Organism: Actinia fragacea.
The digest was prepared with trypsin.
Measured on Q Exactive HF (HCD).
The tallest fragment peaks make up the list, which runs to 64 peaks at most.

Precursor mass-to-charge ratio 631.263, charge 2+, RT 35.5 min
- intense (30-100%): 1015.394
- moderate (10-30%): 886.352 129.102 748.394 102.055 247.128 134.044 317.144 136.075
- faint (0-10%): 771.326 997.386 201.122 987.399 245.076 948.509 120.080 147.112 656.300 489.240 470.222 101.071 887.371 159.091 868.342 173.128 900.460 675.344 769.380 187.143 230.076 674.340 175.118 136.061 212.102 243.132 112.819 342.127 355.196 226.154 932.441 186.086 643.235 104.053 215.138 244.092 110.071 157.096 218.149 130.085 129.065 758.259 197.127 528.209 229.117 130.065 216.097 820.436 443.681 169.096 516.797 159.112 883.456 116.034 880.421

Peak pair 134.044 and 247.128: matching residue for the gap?
The gap comes to 113.084. The residue that fits is leucine or isoleucine (L/I), residue mass 113.084.

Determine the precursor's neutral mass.
1260.511 Da [(m/z − 1.00728) × 2].

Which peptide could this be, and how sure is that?
KPEDWDDEID
ID confidence: secure, 99%

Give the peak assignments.
134.044: y1, 247.128: y2, 226.154: b2, 355.196: b3, 470.222: b4, 656.300: b5, 771.326: b6, 886.352: b7, 443.681: b7++, 1015.394: b8, 116.034: y1-H2O, 229.117: y2-H2O, 868.342: b7-H2O, 997.386: b8-H2O, 987.399: a8, 215.138: internal-EI-CO, 243.132: internal-EI, 245.076: internal-ED, 342.127: internal-PED, 528.209: internal-PEDW, 643.235: internal-PEDWD, 758.259: internal-PEDWDD, 102.055: immonium E, 159.091: immonium W

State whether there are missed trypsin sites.
There are none.

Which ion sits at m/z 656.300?
That peak, m/z 656.300, is b5: the first 5 residues (KPEDW), charge 1+.

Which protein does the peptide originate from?
Calreticulin (LOC116307343, A0A6P8J0L6, Actinia tenebrosa), residues 248 to 257.

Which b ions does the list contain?
b2, b3, b4, b5, b6, b7 and b8.